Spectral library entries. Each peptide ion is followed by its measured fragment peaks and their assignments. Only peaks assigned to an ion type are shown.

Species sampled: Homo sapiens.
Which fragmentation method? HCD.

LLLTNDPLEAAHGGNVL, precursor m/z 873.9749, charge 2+
110.071 0.06 imm H
183.149 0.08 int(PL-CO)
187.144 0.08 int(LT-CO)
199.180 0.72 a(2)
211.143 0.07 int(PL)
215.139 0.21 int(LT)
216.098 0.08 int(TN)
227.175 1.00 b(2)
311.171 0.06 int(LTN-H2O)
328.221 0.05 int(LLT)
329.182 0.06 int(LTN)
331.124 0.14 int(TND)
340.258 0.13 b(3)
423.297 0.04 b(4)-H2O
441.308 0.05 b(4)
444.208 0.16 int(LTND)
539.286 0.06 y(11)++
596.313 0.28 y(6)
619.320 0.10 int(PLEAAH)
667.347 0.12 y(7)
738.389 0.16 y(8)
849.414 0.06 y(9)-H2O
867.430 0.10 y(9)
980.516 0.04 y(10)
1059.561 0.05 y(11)-H2O
1060.549 0.08 y(11)-NH3
1077.566 0.67 y(11)
1175.554 0.06 y(12)-NH3
1192.590 0.15 y(12)
1289.617 0.04 y(13)-NH3
1306.638 0.14 y(13)
1390.653 0.05 y(14)-NH3
1407.680 0.20 y(14)
1520.770 0.08 y(15)
Estimated confidence: firm